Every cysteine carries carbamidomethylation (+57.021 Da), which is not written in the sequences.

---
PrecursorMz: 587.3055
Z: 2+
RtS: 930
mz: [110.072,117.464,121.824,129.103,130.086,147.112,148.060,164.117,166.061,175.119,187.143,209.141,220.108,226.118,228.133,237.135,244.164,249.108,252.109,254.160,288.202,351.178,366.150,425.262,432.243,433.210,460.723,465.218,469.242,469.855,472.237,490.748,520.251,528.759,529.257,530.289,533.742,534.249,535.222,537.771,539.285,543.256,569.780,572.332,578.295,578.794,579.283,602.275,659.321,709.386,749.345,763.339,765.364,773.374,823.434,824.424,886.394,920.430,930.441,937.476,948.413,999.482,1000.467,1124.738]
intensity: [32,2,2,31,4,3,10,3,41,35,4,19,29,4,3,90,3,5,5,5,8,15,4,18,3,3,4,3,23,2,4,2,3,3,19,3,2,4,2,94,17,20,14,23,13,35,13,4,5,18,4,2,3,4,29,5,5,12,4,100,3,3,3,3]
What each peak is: 110.072 = imm H, 175.119 = y1, 209.141 = a2, 237.135 = b2, 252.109 = internal-HN, 288.202 = y2, 351.178 = b3, 366.150 = internal-HNN, 425.262 = y3, 460.723 = y7-NH3^2+, 465.218 = b4, 469.242 = y7^2+, 529.257 = y8-NH3^2+, 537.771 = y8^2+, 572.332 = y4, 578.295 = prec-H2O^2+, 578.794 = prec-NH3^2+, 602.275 = b5, 709.386 = y5, 749.345 = b6, 823.434 = y6, 886.394 = b7, 937.476 = y7, 999.482 = b8
Match: VHNNHFHIR, 0.99
Calculated mass: 1172.5952 Da | Precursor mass error: +1.1 ppm | Explained intensity: 68% | Bonds covered: 8 of 8 | Source protein: Actin-binding LIM protein 3 (ABLIM3, O94929) | Precursor neutral mass: 1172.596 Da | Order not fixed by the main ion series: none

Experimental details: The sample material stems from Homo sapiens. Recorded for this sample: strain: HUVEC; material: endothelial cell lysate immunoprecipitate; treatment: untreated; time: 0 min; method: nanoLC-MS/MS Q Exactive, label-free DDA. Protease for the digest: trypsin. Fragmentation by HCD.